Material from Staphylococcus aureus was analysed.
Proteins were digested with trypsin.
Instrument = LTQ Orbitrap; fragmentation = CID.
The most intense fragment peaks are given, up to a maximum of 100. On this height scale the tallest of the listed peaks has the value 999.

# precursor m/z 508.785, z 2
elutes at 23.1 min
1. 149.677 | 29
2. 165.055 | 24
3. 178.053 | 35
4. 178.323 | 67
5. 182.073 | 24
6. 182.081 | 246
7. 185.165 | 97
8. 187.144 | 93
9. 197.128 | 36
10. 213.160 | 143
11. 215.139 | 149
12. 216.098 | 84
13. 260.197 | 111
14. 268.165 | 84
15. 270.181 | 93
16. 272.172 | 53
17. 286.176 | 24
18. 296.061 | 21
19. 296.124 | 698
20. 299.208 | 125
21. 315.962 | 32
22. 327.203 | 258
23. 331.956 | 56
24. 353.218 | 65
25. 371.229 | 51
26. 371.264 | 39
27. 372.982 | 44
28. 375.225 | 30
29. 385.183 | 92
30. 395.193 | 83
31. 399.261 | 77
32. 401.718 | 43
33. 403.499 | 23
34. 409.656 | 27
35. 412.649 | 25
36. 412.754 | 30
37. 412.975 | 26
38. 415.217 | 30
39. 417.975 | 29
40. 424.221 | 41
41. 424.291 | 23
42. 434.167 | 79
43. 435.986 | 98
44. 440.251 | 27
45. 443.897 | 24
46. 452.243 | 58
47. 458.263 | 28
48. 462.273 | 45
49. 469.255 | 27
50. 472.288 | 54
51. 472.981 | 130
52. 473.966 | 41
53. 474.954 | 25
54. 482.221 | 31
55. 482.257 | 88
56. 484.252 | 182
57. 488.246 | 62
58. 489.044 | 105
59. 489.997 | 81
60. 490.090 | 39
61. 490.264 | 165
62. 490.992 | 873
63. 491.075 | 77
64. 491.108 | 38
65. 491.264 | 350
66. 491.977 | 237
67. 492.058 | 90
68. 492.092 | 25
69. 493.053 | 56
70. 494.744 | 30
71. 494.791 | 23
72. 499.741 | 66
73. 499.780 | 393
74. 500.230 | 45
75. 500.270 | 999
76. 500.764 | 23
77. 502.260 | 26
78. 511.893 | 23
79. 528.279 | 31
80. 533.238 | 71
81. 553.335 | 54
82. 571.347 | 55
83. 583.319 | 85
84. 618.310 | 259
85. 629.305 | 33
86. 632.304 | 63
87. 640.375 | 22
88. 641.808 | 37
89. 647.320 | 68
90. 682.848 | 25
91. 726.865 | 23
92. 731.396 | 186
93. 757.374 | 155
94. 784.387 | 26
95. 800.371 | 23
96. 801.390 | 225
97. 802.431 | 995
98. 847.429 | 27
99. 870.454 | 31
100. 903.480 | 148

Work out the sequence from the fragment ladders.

Taking the precursor at m/z 508.785 with its charge of 2+, we get a neutral mass of 1015.555 Da.

With water plus a proton (19.018) as the starting point, the y ladder from the C-terminus reads:
y2 260.197: +241.179 = maybe K + L/I; order not shown
y3 375.225: +115.028 = D
y5 618.310: +243.085 = maybe D + Q, or E + N, or G + W; order not shown
y6 731.396: +113.086 = L/I
y7 802.431: +71.035 = A
y8 903.480: +101.049 = T
Delta mass, final y ion to intact peptide (MH+): 113.08 = L/I

Here is the b series, read from the N-terminus and starting from a proton (1.007):
b2 215.139: +214.132 = maybe L/I + T; order not shown
b3 286.176: +71.037 = A
b4 399.261: +113.085 = L/I
b ion 757.374: +358.113 = a gap, not read here
b ion 870.454: +113.080 = L/I
Last b ion to MH+ minus water: 128.10 = K

From these steps alone: LTAL{243.085}DLK. L stands for leucine or isoleucine, which have the same mass.

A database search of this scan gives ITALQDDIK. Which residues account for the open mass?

The gap of 243.085 is QD, calculated 243.086.
Calculated mass 1015.555 Da; observed 1015.555 Da.

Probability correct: 0.99
Peaks accounted for:
y2 260.197
y3 375.225
y5 618.310
y6 731.396
y7 802.431
y7^2 401.718
y8 903.480
y8^2 452.243
b2 215.139
b3 286.176
b4 399.261
b7 757.374
b8 870.454
b2-H2O 197.128
b3-H2O 268.165
a2 187.144
a4 371.264
precursor-H2O^2 499.780
precursor-NH3^2 500.270